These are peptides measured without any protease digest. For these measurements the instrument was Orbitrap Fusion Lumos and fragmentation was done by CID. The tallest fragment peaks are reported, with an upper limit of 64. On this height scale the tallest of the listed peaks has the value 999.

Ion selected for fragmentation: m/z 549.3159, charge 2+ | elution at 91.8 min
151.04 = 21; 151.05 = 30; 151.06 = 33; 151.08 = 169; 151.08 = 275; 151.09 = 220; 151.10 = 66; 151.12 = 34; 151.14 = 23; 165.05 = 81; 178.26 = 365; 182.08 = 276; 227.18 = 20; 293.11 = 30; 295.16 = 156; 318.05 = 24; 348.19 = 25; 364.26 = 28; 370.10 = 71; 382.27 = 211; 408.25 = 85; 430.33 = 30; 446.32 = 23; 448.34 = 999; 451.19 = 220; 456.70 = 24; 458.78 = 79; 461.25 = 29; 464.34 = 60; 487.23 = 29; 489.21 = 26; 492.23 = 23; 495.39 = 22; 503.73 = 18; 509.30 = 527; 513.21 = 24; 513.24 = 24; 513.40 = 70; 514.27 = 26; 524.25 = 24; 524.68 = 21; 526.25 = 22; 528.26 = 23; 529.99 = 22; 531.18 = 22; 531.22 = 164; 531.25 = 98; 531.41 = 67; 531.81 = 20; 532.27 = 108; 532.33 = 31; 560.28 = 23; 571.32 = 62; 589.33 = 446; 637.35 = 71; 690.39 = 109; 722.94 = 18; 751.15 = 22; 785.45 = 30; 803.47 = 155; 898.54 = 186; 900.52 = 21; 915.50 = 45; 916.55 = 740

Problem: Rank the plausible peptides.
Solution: VFTLQTLLY
Probability correct: 95%
Alternatives: LSQFLTLIY [5%]
More than one peptide fits the precursor and some of the fragments.

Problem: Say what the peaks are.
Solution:
- b(8), 916.55
- y(4), 509.30
- b(5), 589.33
- y(1), 182.08
- b(8)-H2O, 898.54
- y(2), 295.16
- b(7), 803.47
- b(6), 690.39
- y(3), 408.25
- y(5), 637.35
- b(5)-H2O, 571.32
- b(7)-H2O, 785.45
- b(3), 348.19
- LL internal, 227.18

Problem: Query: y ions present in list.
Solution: y1, y2, y3, y4 and y5.